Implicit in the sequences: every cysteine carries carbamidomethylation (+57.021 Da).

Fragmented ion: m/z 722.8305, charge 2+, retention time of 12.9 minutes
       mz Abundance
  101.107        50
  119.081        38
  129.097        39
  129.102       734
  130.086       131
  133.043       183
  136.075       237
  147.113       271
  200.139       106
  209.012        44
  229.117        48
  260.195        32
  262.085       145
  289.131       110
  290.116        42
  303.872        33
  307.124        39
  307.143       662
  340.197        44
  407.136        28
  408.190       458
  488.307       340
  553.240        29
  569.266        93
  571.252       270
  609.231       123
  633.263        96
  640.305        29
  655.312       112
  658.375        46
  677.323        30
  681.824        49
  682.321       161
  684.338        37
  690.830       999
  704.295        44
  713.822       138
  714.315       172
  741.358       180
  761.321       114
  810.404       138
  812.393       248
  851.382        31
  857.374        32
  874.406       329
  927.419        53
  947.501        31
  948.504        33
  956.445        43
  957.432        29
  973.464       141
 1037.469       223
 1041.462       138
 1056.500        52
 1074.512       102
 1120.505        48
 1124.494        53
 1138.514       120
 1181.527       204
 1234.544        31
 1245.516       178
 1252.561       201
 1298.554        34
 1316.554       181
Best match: KAGM[+15.9949]NDAGLYTCK (confidence 99%)
Mods: oxidation on M4
Theoretical neutral mass: 1443.6486 Da
Bond coverage: 11 of 12
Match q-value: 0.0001
From protein: Titin (TTN, Q8WZ42)
Protein positions: 9238-9250
Neutral mass: 1443.646 Da
Interpreted peaks: a1 (101.107), y1-H2O (129.102), y1-NH3 (130.086), imm. C(cam) (133.043), imm. Y (136.075), y1 (147.113), b2 (200.139), int. M[+15.9949]N (262.085), y2-H2O (289.131), y2-NH3 (290.116), y2 (307.143), b4-CH4SO (340.197), y3 (408.190), y4-H2O (553.240), b6-CH4SO (569.266), y4 (571.252), b6 (633.263), b7-CH4SO (640.305), y5 (684.338), precursor-CH4SO++ (690.830), b7 (704.295), precursor-H2O++ (713.822), precursor-NH3++ (714.315), y6 (741.358), b8 (761.321), b9-CH4SO (810.404), y7 (812.393), b9-NH3 (857.374), b9 (874.406), y8 (927.419), b10-CH4SO (973.464), b10 (1037.469), y9 (1041.462), b11-CH4SO (1074.512), b11-H2O (1120.505), y10-CH4SO (1124.494), b11 (1138.514), y11-CH4SO (1181.527), b12-CH4SO (1234.544), y11 (1245.516), y12-CH4SO (1252.561), b12 (1298.554), y12 (1316.554)

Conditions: Sampled organism(s): Homo sapiens. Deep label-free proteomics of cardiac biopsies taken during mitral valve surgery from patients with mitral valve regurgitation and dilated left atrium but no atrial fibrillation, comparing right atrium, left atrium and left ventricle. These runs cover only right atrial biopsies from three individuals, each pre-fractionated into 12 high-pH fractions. Recorded for this sample: material: right atrium biopsy; clinical group: mitral valve regurgitation; fraction: 2. The digestion used trypsin. Spectra were acquired by HCD fragmentation; the instrument was Q Exactive.